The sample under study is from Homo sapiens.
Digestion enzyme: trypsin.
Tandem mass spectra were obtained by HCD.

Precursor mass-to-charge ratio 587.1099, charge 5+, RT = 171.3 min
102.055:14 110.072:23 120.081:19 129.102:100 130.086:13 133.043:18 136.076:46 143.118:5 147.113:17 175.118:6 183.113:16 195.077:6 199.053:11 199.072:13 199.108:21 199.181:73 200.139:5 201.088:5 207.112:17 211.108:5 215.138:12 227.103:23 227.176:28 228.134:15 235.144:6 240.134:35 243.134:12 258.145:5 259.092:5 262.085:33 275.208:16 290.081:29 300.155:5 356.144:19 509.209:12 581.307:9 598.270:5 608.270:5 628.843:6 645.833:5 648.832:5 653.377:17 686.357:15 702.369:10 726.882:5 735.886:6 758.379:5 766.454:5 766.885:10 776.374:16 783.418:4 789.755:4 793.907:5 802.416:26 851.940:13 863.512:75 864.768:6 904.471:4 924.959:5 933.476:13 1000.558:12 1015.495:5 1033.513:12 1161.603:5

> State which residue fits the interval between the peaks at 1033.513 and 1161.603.
A difference of 128.090 is observed; it matches lysine (K), residue mass 128.095.

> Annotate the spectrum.
147.113 = y1 +K, 275.208 = y2 +K, 776.374 = y6, 904.471 = y7 +K, 1033.513 = y8 +E, 1161.603 = y9 +K, 581.307 = y9²⁺, 645.833 = y10²⁺ +E, 702.369 = y11²⁺ +I, 766.885 = y12²⁺ +E, 802.416 = y13²⁺ +A, 851.940 = y14²⁺ +V, 933.476 = y15²⁺ +Y, 227.176 = b2 +IL, 129.102 = y1-H2O, 130.086 = y1-NH3, 758.379 = y6-H2O, 1015.495 = y8-H2O, 793.907 = y13-NH3²⁺, 924.959 = y15-NH3²⁺, 199.181 = a2, 300.155 = internal VAE, 356.144 = internal PEE, 598.270 = internal PEEIE, 102.055 = immonium E, 136.076 = immonium Y

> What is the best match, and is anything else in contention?
ILNPEEIEKYVAEIEKEKEENEKK
ID confidence: 99%

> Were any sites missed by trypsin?
n = 4; after K9, K16, K18 and K23.

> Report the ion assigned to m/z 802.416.
m/z 802.416 corresponds to y13²⁺, i.e. the last 13 residues (AEIEKEKEENEKK), charge 2+.

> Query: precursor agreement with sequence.
The error is +0.2 ppm, given a calculated m/z of 587.1098.

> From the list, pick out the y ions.
y1, y2, y6, y7, y8, y9, y10, y11, y12, y13, y14 and y15.